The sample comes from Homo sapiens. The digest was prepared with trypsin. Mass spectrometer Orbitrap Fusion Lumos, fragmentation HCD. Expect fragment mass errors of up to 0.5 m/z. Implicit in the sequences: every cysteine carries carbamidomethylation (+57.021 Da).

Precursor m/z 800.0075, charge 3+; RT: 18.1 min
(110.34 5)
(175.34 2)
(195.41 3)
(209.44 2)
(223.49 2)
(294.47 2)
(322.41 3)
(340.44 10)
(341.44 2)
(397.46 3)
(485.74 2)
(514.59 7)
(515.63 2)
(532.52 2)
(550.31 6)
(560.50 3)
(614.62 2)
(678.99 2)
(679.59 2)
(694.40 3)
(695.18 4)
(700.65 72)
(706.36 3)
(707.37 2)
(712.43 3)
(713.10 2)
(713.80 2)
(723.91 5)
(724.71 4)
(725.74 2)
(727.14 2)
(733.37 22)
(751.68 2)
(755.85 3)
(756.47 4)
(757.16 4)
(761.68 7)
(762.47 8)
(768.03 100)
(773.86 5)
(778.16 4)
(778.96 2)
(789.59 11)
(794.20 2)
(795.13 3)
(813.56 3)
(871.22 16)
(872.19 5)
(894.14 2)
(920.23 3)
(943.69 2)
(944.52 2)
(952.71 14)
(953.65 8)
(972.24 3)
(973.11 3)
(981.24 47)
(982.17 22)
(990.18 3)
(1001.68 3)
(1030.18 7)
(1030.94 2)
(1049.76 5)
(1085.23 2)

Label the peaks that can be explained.
mz,ion
514.59,y5
762.47,y13^2+
920.23,y16^2+ +GEE
1001.68,y17^2+ +Y
1030.18,y18^2+ +G
340.44,b3 +MAH
397.46,b4 +G
560.50,b5 +Y
778.16,y14-98^2+
871.22,y16-98^2+
981.24,y18-98^2+
1049.76,y19-98^2+
952.71,y9-17 or y17-98^2+
110.34,immonium H
515.63,y5 M+1

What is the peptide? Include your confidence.
MAHGYGEES[+79.9663]EEERGLEPGKGR - firm